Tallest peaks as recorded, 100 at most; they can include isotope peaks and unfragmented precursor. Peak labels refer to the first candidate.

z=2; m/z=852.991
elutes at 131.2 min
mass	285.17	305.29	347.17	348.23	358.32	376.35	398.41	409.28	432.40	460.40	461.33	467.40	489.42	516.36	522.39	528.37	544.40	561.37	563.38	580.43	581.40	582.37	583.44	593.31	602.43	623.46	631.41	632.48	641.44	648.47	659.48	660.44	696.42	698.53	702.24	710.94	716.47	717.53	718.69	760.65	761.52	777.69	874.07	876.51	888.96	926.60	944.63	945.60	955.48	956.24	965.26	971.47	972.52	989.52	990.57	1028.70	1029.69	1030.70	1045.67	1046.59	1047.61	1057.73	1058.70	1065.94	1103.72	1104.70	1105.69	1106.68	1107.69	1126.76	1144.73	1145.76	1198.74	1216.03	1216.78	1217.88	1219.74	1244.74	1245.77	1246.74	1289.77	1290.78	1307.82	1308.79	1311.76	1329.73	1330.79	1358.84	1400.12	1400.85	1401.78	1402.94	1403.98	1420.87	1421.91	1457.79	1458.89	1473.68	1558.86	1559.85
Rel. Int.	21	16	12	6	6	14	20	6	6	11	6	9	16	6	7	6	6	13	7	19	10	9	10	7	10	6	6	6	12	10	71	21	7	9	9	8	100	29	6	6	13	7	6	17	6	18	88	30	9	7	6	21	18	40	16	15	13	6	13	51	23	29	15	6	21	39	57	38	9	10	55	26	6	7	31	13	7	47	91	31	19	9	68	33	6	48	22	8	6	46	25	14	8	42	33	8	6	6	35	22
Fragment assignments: 305.29 y3 +GTK; 376.35 y4 +A; 489.42 y5 +L; 602.43 y6 +L; 659.48 y7 +G; 716.47 y8 +G; 944.63 y10 +DL; 1057.73 y11 +L; 1144.73 y12 +S; 1307.82 y13 +Y; 1420.87 y14 +I; 710.94 y14(2+); 760.65 y15(2+) +V; 285.17 b3 +NAV; 398.41 b4 +I; 561.37 b5 +Y; 648.47 b6 +S; 761.52 b7 +L; 876.51 b8 +D; 989.52 b9 +L; 1046.59 b10 +G; 1103.72 b11 +G; 1216.78 b12 +L; 1329.73 b13 +L; 1400.85 b14 +A; 1457.79 b15 +G; 1558.86 b16 +T; 358.32 y4-18; 641.44 y7-18; 698.53 y8-18; 926.60 y10-18; 1126.76 y12-18; 1289.77 y13-18; 544.40 b5-17; 631.41 b6-17; 1028.70 b10-18; 1198.74 b12-18; 1311.76 b13-18; 660.44 y7 iso1; 717.53 y8 iso1; 945.60 y10 iso1; 990.57 b9 iso1; 1047.61 b10 iso1; 1058.70 y11 iso1; 1145.76 y12 iso1; 1217.88 b12 iso1; 1308.79 y13 iso1; 1330.79 b13 iso1; 1401.78 b14 iso1; 1421.91 y14 iso1; 1458.89 b15 iso1; 1559.85 b16 iso1
Likeliest peptide: NAVIYSLDLGGLLAGTK - 90%
PTMs: none; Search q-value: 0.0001; Measured neutral mass: 1703.967 Da; Stretches of unproven order: N1-A2

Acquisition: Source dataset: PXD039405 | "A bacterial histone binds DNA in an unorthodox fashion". Sample conditions: organism: Bdellovibrio bacteriovorus; material: cells; extract: sucrose gradient top fraction (soluble cytosolic proteins); method: LTQ Orbitrap Velos, CID, 120 min stepped gradient. Digestion was done with trypsin. The spectra were recorded with CID fragmentation. Fragments were measured at unit resolution, so match them within 0.5 m/z.